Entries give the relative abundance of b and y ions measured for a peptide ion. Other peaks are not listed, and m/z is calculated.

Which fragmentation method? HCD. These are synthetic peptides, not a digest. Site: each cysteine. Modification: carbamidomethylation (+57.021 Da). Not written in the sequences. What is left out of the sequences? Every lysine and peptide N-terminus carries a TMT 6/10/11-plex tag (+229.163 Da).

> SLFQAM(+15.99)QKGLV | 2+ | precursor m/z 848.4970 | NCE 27
317.202 | 160 "b1"
430.286 | 200 "b2"
577.355 | 200 "b3"
645.450 | 80 "y4"
704.905 | 340 "b8++"
705.413 | 370 "b4"
733.416 | 180 "b9++"
773.508 | 80 "y5"
776.450 | 130 "b5"
789.958 | 999 "b10++"
920.544 | 60 "y6"
923.486 | 40 "b6"
991.581 | 130 "y7"
1051.544 | 40 "b7"
1119.639 | 100 "y8"
1266.708 | 90 "y9"
1379.792 | 40 "y10"

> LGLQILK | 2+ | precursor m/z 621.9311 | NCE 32
343.254 | 689 "b1"
376.276 | 699 "y1"
400.276 | 370 "b2"
489.360 | 669 "y2"
513.360 | 470 "b3"
602.444 | 420 "y3"
641.418 | 639 "b4"
730.502 | 569 "y4"
754.502 | 539 "b5"
843.586 | 200 "y5"
867.586 | 410 "b6"
900.608 | 999 "y6"

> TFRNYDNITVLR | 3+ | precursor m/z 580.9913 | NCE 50
175.119 | 999 "y1"
288.203 | 160 "y2"
317.697 | 120 "b3++"
331.218 | 450 "b1"
374.719 | 90 "b4++"
387.271 | 120 "y3"
456.250 | 30 "b5++"
478.286 | 300 "b2"
488.319 | 180 "y4"
513.764 | 739 "b6++"
570.785 | 370 "b7++"
601.403 | 60 "y5"
634.387 | 30 "b3"
715.446 | 150 "y6"
830.473 | 60 "y7"
993.536 | 30 "y8"
1026.521 | 90 "b6"
1107.579 | 20 "y9"
1140.564 | 70 "b7"

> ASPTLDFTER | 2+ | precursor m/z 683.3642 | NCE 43
175.119 | 999 "y1"
301.207 | 629 "b1"
304.162 | 110 "y2"
388.239 | 509 "b2"
405.209 | 80 "y3"
485.292 | 10 "b3"
552.278 | 699 "y4"
586.340 | 240 "b4"
667.305 | 50 "y5"
699.424 | 60 "b5"
780.389 | 30 "y6"
814.451 | 400 "b6"
881.436 | 30 "y7"
961.519 | 40 "b7"
978.489 | 90 "y8"
1065.521 | 60 "y9"

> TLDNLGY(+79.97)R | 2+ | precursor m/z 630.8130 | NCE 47
175.119 | 929 "y1"
331.218 | 609 "b1"
418.149 | 90 "y2"
444.302 | 220 "b2"
475.170 | 220 "y3"
559.329 | 999 "b3"
588.254 | 160 "y4"
673.372 | 659 "b4"
702.297 | 460 "y5"
786.456 | 70 "b5"
817.324 | 60 "y6"
843.477 | 100 "b6"
930.408 | 50 "y7"

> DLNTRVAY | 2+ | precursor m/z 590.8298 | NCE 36
182.081 | 389 "y1"
253.118 | 222 "y2"
345.197 | 611 "b1"
415.240 | 611 "b5++"
458.281 | 389 "b2"
464.774 | 166 "b6++"
500.293 | 166 "b7++"
572.324 | 666 "b3"
609.336 | 111 "y5"
673.372 | 500 "b4"
723.378 | 166 "y6"
836.462 | 999 "y7"